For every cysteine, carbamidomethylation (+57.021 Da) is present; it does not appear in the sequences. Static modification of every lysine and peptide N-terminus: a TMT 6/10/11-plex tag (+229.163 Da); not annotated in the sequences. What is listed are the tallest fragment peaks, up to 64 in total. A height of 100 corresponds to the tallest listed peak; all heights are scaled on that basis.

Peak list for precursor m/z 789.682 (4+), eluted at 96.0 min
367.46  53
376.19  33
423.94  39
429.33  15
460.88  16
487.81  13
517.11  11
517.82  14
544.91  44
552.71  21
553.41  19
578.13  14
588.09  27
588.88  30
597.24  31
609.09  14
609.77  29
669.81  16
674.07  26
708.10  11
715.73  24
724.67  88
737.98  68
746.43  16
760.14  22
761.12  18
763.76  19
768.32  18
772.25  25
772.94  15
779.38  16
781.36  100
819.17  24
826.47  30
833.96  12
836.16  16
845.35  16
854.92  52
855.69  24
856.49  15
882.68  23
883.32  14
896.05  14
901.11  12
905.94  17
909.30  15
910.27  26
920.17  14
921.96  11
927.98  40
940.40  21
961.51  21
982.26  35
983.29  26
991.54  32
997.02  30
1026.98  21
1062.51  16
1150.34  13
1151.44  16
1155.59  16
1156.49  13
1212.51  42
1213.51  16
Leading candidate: TCMAQVIAAYEQLTEENQIKK
P(correct): 99%
Modifications: only the fixed ones
Chemical formula: C129[13C]12H234N31[15N]3O42S2
Calculated monoisotopic mass: 3154.6975 Da
Matched intensity: 32%
Cleavages seen: 12 of 20
Measured neutral mass: 3154.699 Da
Ions assigned: y1 at 376.19, y2^2+ at 367.46, y3^2+ at 423.94, y5^2+ at 544.91, y7^2+ at 674.07, y8^2+ at 724.67, y12^2+ at 991.54, y13^2+ at 1026.98, y14^2+ at 1062.51, y15^3+ at 746.43, y16^3+ at 779.38, b10^2+ at 669.81, b13^2+ at 854.92, b18^2+ at 1155.59, b19^2+ at 1212.51

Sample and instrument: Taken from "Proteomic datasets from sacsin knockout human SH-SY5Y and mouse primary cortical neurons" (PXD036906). The sample was taken from Mus musculus. Proteolysis: trypsin. The method of fragmentation was CID. MS2 resolution: low (0.5 m/z tolerance).